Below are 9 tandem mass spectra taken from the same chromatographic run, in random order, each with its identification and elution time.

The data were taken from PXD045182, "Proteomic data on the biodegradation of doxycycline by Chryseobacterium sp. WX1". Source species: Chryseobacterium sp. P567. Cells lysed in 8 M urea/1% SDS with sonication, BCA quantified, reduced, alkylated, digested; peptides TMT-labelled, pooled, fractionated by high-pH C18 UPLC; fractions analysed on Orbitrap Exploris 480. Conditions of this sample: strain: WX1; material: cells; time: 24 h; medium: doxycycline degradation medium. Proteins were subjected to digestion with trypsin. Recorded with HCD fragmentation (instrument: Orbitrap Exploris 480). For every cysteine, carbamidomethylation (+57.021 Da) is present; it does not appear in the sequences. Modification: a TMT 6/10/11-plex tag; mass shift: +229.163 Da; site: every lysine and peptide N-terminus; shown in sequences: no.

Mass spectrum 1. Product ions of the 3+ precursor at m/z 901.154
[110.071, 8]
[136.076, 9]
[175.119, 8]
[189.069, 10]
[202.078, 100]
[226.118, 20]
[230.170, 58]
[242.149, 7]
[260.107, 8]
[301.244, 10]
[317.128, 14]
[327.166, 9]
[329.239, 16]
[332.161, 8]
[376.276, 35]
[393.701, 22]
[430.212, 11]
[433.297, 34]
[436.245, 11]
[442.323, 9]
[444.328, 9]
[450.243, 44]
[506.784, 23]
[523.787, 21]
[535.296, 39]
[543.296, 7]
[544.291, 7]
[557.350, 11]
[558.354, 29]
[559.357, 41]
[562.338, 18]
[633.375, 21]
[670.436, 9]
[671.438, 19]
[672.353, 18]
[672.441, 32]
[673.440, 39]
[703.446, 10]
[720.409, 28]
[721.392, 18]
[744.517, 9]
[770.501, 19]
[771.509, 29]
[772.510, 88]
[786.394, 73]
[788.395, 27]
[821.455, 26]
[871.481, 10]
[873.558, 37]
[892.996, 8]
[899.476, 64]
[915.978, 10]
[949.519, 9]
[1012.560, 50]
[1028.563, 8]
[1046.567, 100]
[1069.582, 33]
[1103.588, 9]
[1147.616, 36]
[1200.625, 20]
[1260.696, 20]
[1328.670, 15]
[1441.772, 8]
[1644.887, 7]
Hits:
- ENAQNIIGMQLITPQTSAEGK | confident, 99%
Fragment annotation:
* 1046.57 = y8+
* 786.39 = b5+
* 899.48 = b6+
* 230.17 = tag ion
* 1012.56 = b7+
* 1147.62 = y9+
* 376.28 = y1+
* 433.30 = y2+
* 1069.58 = b8+
* 720.41 = y5+
* 821.46 = y6+
* 633.38 = y4+
* 523.79 = y8++
* 1260.70 = y10+
* 226.12 = internal PQ
* 1200.63 = b9+
* 672.35 = b4+
* 562.34 = y3+
* 1328.67 = b10+
* 317.13 = internal GMQ
* 430.21 = internal IGMQ
* 189.07 = internal GM
* 871.48 = a6+
* 949.52 = y7+
* 327.17 = internal TPQ
* 893.00 = y15-H2O++
* 1028.56 = y8-H2O+
* 260.11 = internal MQ
* 1441.77 = b11+
* 242.15 = internal QL
* 544.29 = b3+
RT (min): 39.0

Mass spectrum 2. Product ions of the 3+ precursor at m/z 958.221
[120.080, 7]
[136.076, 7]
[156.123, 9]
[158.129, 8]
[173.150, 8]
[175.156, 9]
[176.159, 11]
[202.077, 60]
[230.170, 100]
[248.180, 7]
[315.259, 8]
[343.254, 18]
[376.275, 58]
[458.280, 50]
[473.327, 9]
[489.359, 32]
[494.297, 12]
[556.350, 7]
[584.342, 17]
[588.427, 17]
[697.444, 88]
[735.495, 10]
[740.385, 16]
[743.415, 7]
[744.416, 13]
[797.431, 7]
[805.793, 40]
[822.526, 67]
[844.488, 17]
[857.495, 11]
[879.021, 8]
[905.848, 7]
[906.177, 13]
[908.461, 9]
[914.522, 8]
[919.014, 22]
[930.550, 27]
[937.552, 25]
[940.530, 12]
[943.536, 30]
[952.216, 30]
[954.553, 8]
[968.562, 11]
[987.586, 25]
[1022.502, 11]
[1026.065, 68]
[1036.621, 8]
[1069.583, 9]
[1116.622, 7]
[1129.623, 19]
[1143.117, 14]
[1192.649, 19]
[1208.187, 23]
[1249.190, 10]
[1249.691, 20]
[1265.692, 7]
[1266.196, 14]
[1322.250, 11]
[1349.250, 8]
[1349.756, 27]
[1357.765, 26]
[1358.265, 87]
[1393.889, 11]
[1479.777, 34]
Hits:
- LDGKDETFDKVDSFVIK | confident, 99%
Fragment annotation:
* 230.17 = tag ion
* 697.44 = y8++
* 1026.07 = b12++
* 822.53 = y5+
* 376.28 = y1+
* 458.28 = b2+
* 805.79 = y15+++
* 1479.78 = b9+
* 489.36 = y2+
* 943.54 = y12++
* 952.22 = p-H2O+++
* 987.59 = b5+
* 937.55 = y6+
* 1208.19 = y15++
* 919.01 = b10++
* 1249.69 = b16++ isotope
* 1192.65 = b15++
* 343.25 = b1+
* 588.43 = y3+
* 740.39 = b9++
* 1143.12 = b14++
* 1266.20 = y16++ isotope
* 494.30 = b5++
* 1393.89 = y8+
* 1249.19 = b16++
* 735.50 = y4+
* 1069.58 = b13++
* 315.26 = a1+
* 1036.62 = y7+
* 879.02 = y11++
* 120.08 = immonium F
* 1116.62 = b6+
* 1265.69 = y16++
RT (min): 38.7

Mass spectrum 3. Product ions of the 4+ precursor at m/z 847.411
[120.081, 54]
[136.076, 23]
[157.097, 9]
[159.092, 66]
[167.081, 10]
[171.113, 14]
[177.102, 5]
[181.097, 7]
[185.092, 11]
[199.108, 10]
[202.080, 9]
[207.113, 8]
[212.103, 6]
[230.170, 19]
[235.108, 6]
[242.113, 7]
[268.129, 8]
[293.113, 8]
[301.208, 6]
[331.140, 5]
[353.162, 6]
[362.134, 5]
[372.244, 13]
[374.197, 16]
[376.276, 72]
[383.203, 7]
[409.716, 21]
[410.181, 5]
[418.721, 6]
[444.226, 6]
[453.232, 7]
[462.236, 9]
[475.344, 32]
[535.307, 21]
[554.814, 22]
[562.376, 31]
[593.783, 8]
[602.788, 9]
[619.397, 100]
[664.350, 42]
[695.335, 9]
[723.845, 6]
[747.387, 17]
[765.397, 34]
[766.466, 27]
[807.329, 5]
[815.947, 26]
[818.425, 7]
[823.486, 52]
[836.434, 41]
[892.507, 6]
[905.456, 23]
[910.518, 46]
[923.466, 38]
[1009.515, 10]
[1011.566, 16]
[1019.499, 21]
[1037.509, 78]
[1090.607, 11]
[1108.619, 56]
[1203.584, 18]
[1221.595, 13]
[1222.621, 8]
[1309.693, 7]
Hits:
- AAYETASNPSWGSYESFSNPTSGFGSVK | confident, 99%
Fragment annotation:
* 619.40 = y4+
* 1037.51 = b8+
* 376.28 = y1+
* 159.09 = immonium W
* 1108.62 = y9+
* 120.08 = immonium F
* 823.49 = y6+
* 910.52 = y7+
* 664.35 = b4+
* 836.43 = b6+
* 923.47 = b7+
* 765.40 = b5+
* 475.34 = y2+
* 562.38 = y3+
* 766.47 = y5+
* 136.08 = immonium Y
* 905.46 = b7-H2O+
* 554.81 = y9++
* 535.31 = b3+
* 1019.50 = b8-H2O+
* 230.17 = tag ion
* 1203.58 = b10-H2O+
* 747.39 = b5-H2O+
* 1011.57 = y8+
* 171.11 = internal PT-CO
* 1221.60 = b10+
* 372.24 = b2+
* 1090.61 = y9-H2O+
* 185.09 = internal PS
* 1009.52 = a8+
* 167.08 = internal PS-H2O
* 199.11 = internal PT
* 202.08 = internal SN
* 157.10 = internal PS-CO
* 207.11 = internal AY-CO
* 293.11 = internal YE
* 1309.69 = y11+
* 181.10 = internal PT-H2O
* 818.43 = b6-H2O+
* 212.10 = internal NP
* 235.11 = internal AY
* 301.21 = b1+
* 892.51 = y7-H2O+
* 331.14 = internal SWG
RT (min): 37.4

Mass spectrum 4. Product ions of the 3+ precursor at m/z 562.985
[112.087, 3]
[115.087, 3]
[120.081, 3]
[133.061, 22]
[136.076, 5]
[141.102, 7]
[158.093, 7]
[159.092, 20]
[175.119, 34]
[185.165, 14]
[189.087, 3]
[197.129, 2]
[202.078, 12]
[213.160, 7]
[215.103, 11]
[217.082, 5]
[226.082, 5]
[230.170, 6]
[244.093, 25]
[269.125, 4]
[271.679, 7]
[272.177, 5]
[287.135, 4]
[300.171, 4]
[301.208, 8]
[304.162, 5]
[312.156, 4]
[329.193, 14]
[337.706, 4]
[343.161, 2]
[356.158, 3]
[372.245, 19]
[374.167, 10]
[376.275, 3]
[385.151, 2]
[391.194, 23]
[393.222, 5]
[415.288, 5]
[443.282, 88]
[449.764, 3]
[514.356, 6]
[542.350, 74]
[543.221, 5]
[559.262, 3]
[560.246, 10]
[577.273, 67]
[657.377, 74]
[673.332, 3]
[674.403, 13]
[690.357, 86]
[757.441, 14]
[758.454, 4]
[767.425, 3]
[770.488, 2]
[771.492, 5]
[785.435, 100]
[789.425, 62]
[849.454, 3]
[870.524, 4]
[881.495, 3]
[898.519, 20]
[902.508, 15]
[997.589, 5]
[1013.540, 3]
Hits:
- AAAVDQLVIWSER | confident, 99%
Fragment annotation:
* 785.44 = b6+
* 443.28 = b3+
* 690.36 = y5+
* 657.38 = b5+
* 542.35 = b4+
* 577.27 = y4+
* 789.43 = y6+
* 175.12 = y1+
* 244.09 = internal DQ
* 391.19 = y3+
* 898.52 = b7+
* 159.09 = immonium W
* 372.25 = b2+
* 902.51 = y7+
* 185.17 = internal LV-CO
* 757.44 = a6+
* 215.10 = internal VD
* 560.25 = y4-NH3+
* 374.17 = y3-NH3+
* 301.21 = b1+
* 213.16 = internal LV
* 158.09 = y1-NH3+
* 514.36 = a4+
* 230.17 = tag ion
* 304.16 = y2+
* 272.18 = internal IW-CO
* 217.08 = internal SE
* 997.59 = b8+
* 415.29 = a3+
* 300.17 = internal IW
* 287.14 = y2-NH3+
* 870.52 = a7+
* 673.33 = y5-NH3+
* 881.50 = b7-NH3+
* 189.09 = internal SE-CO
* 767.43 = b6-H2O+
* 559.26 = y4-H2O+
* 1013.54 = y8-NH3+
* 112.09 = immonium R-NH3
* 343.16 = internal VDQ
RT (min): 39.8

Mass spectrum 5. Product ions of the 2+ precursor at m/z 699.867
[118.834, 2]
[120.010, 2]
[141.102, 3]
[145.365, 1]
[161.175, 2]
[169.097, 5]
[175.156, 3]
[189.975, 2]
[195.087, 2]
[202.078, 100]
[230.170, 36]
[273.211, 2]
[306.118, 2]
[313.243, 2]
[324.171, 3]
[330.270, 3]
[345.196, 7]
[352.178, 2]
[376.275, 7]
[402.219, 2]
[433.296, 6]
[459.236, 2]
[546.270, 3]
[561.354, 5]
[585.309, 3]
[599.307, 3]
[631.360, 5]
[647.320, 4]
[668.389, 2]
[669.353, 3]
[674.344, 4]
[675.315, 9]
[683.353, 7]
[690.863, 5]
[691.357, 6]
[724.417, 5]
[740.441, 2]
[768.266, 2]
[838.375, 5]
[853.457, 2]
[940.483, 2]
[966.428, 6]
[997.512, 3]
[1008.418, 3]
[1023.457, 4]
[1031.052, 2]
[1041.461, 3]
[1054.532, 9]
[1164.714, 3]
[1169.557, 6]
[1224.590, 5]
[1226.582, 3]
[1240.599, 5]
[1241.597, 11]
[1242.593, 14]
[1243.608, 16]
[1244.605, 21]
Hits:
- DGGSEYQGK | confident, 99%
Fragment annotation:
* 230.17 = tag ion
* 1054.53 = y8+
* 675.32 = b5+
* 345.20 = b1+
* 376.28 = y1+
* 966.43 = b7+
* 433.30 = y2+
* 691.36 = p-NH3++
* 690.86 = p-H2O++
* 724.42 = y4+
* 838.38 = b6+
* 561.35 = y3+
* 647.32 = a5+
* 1023.46 = b8+
* 546.27 = b4+
* 997.51 = y7+
* 459.24 = b3+
* 940.48 = y6+
* 402.22 = b2+
* 853.46 = y5+
RT (min): 15.3

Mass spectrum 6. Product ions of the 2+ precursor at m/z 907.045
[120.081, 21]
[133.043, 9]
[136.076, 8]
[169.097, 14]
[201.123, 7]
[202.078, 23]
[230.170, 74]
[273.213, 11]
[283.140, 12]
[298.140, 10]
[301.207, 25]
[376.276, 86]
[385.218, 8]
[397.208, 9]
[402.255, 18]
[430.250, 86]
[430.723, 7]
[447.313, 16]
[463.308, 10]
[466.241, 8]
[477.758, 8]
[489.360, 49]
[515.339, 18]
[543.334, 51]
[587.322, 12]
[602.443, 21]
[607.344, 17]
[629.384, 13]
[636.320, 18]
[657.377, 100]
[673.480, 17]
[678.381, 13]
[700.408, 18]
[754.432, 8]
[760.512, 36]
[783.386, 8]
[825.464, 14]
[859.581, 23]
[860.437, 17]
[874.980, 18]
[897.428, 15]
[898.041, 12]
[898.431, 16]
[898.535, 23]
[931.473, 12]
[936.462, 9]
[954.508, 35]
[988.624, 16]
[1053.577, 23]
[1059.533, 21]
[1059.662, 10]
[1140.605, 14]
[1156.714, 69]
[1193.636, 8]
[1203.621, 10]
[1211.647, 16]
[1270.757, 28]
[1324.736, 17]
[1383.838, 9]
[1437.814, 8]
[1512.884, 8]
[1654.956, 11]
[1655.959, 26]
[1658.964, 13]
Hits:
- AEINPAEVSAILK | confident, 99%
Fragment annotation:
* 657.38 = b4+
* 430.25 = b2+
* 376.28 = y1+
* 230.17 = tag ion
* 1156.71 = y9+
* 543.33 = b3+
* 489.36 = y2+
* 760.51 = y5+
* 954.51 = b7+
* 1270.76 = y10+
* 301.21 = b1+
* 1053.58 = b8+
* 898.54 = p-NH3++
* 859.58 = y6+
* 602.44 = y3+
* 402.26 = a2+
* 515.34 = a3+
* 1324.74 = b11+
* 673.48 = y4+
* 1211.65 = b10+
* 988.62 = y7+
* 825.46 = b6+
* 1140.61 = b9+
* 169.10 = internal PA
* 629.38 = a4+
* 898.04 = p-H2O++
* 283.14 = internal NPA
* 273.21 = a1+
* 1059.66 = y8+
* 298.14 = internal PAE
* 397.21 = internal PAEV
* 1383.84 = y11+
* 1437.81 = b12+
* 1193.64 = b10-H2O+
* 1512.88 = y12+
* 754.43 = b5+
RT (min): 42.2

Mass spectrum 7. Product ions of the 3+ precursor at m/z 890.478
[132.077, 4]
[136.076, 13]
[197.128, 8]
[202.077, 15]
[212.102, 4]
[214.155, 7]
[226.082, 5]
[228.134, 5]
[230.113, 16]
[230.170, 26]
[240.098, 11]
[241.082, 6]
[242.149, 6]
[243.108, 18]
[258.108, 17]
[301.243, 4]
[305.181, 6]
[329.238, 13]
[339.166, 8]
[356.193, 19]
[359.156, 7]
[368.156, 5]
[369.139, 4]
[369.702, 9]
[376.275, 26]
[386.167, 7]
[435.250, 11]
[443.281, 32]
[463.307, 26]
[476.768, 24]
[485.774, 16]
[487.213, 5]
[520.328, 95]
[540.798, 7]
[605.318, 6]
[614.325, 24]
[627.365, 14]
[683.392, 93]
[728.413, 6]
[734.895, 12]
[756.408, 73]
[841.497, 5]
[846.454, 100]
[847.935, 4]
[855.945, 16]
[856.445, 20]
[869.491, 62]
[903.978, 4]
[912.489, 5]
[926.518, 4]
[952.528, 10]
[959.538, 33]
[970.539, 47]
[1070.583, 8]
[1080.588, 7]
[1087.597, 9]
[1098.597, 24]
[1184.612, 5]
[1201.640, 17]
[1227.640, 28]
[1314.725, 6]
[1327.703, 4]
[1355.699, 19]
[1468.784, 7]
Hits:
- VNPSELTQEQLNQLYYGSK | confident, 99%
Fragment annotation:
* 846.45 = y5+
* 520.33 = y3+
* 683.39 = y4+
* 756.41 = b5+
* 869.49 = b6+
* 970.54 = b7+
* 959.54 = y6+
* 443.28 = b2+
* 1227.64 = b9+
* 230.17 = tag ion
* 463.31 = y2+
* 376.28 = y1+
* 1098.60 = b8+
* 356.19 = internal QLN
* 1355.70 = b10+
* 243.11 = internal NQ
* 258.11 = internal QE
* 1201.64 = y8+
* 230.11 = internal TQ
* 627.37 = b4+
* 329.24 = b1+
* 136.08 = immonium Y
* 240.10 = internal QE-H2O
* 952.53 = b7-H2O+
* 1087.60 = y7+
* 386.17 = internal QEQ
* 1080.59 = b8-H2O+
* 1468.78 = b11+
* 359.16 = internal TQE
* 214.16 = internal QL-CO
* 242.15 = internal QL
* 728.41 = a5+
* 1314.73 = y9+
* 841.50 = a6+
* 487.21 = internal TQEQ
* 228.13 = internal LN
* 368.16 = internal QEQ-H2O
* 1184.61 = y8-NH3+
* 212.10 = internal NP
* 1327.70 = a10+
* 301.24 = a1+
RT (min): 38.5

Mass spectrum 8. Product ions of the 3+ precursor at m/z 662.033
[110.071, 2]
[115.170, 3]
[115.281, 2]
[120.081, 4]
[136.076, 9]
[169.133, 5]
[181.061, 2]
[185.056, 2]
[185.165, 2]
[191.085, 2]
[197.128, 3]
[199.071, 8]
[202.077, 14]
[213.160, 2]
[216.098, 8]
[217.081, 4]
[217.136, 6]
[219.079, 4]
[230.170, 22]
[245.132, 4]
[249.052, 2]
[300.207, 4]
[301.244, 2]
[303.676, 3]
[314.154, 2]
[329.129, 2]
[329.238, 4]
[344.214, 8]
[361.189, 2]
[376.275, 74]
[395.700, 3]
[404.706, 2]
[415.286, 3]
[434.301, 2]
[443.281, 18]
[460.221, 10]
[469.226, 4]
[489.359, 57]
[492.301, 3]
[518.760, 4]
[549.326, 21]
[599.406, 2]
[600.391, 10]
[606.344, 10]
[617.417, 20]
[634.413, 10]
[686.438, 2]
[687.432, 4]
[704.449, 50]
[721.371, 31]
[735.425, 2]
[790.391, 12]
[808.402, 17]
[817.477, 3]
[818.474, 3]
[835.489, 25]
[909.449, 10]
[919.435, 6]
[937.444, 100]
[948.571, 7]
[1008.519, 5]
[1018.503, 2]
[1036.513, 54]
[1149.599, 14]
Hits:
- NVYDSEVLMSQLK | confident, 99%
Fragment annotation:
* 937.44 = b6+
* 376.28 = y1+
* 489.36 = y2+
* 1036.51 = b7+
* 704.45 = y4+
* 721.37 = b4+
* 835.49 = y5+
* 230.17 = tag ion
* 617.42 = y3+
* 443.28 = b2+
* 808.40 = b5+
* 1149.60 = b8+
* 790.39 = b5-H2O+
* 909.45 = a6+
* 600.39 = y3-NH3+
* 606.34 = b3+
* 460.22 = internal LMSQ
* 136.08 = immonium Y
* 199.07 = internal SE-H2O
* 344.21 = b1+
* 216.10 = internal SQ
* 948.57 = y6+
* 919.44 = b6-H2O+
* 217.14 = internal LM-CO
* 1008.52 = a7+
* 217.08 = internal SE
* 245.13 = internal LM
* 219.08 = internal MS
* 817.48 = y5-H2O+
* 415.29 = a2+
* 1018.50 = b7-H2O+
* 213.16 = internal VL
* 686.44 = y4-H2O+
* 185.17 = internal VL-CO
* 599.41 = y3-H2O+
* 191.09 = internal MS-CO
RT (min): 38.4

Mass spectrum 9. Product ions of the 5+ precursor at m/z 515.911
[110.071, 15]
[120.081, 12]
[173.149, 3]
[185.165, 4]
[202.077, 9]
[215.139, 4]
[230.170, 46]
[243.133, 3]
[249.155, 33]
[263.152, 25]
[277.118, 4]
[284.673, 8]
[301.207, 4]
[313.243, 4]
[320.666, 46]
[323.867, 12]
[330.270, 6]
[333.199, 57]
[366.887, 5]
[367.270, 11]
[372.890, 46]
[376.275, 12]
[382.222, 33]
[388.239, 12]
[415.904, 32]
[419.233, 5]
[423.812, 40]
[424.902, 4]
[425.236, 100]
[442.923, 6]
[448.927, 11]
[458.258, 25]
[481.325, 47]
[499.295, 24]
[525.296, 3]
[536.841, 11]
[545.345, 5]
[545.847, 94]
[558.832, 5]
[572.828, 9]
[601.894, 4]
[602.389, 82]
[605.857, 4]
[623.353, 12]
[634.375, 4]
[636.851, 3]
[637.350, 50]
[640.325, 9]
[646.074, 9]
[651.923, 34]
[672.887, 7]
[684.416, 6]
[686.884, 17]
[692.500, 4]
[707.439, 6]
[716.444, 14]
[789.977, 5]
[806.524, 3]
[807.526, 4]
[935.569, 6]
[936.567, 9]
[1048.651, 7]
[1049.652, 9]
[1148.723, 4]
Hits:
- ASHDKFEVLEDLKK | confident, 99%
Fragment annotation:
* 425.24 = b7+++
* 545.85 = y5++
* 602.39 = y6++
* 333.20 = b5+++
* 637.35 = b7++
* 481.33 = y4++
* 320.67 = b4++
* 230.17 = tag ion
* 423.81 = y3++
* 651.92 = y7++
* 382.22 = b6+++
* 458.26 = b8+++
* 263.15 = b3++
* 499.30 = b5++
* 686.88 = b8++
* 110.07 = immonium H
* 716.44 = y8++
* 388.24 = b2+
* 376.28 = y1+
* 120.08 = immonium F
* 536.84 = y5-H2O++
* 367.27 = y2++
* 572.83 = b6++
* 646.07 = y10+++
* 640.33 = b4+
* 684.42 = y11+++
* 707.44 = y8-H2O++
* 789.98 = y9++
* 634.38 = internal KFE
* 301.21 = b1+
* 277.12 = internal FE
* 215.14 = internal LE-CO
* 525.30 = b3+
* 243.13 = internal LE
RT (min): 35.0